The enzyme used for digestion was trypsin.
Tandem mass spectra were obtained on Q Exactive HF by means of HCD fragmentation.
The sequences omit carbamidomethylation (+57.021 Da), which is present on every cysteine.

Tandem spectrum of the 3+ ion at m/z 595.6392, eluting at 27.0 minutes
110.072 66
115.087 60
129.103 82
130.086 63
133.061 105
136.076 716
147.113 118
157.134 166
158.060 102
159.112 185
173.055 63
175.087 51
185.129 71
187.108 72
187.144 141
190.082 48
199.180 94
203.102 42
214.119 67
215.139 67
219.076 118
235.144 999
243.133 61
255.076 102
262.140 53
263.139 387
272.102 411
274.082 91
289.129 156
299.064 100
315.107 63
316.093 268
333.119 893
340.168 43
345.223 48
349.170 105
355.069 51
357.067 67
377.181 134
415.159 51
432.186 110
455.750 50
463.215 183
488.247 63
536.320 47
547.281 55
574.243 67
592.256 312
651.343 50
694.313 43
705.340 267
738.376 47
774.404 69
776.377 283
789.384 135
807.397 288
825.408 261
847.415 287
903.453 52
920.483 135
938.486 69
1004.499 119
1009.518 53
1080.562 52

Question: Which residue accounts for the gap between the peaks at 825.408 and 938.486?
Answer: A difference of 113.078 is observed; it matches leucine or isoleucine (L/I), residue mass 113.084.

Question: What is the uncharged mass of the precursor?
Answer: 1783.896 Da, from (m/z − 1.00728) × 3.

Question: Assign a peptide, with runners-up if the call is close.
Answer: IIAHTDSSIAAIENSDK
Estimated confidence: almost certain, 99%

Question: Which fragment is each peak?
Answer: 110.07 immonium H; 129.10 y1-H2O; 130.09 y1-NH3; 147.11 y1; 175.09 y3++; 199.18 a2; 262.14 y2; 349.17 y3; 463.22 y4; 536.32 b5; 574.24 y5-H2O; 592.26 y5; 651.34 b6; 705.34 y6; 738.38 b7; 776.38 y7; 807.40 b8-H2O; 825.41 b8; 847.42 y8; 920.48 b9-H2O; 938.49 b9; 1009.52 b10; 1080.56 b11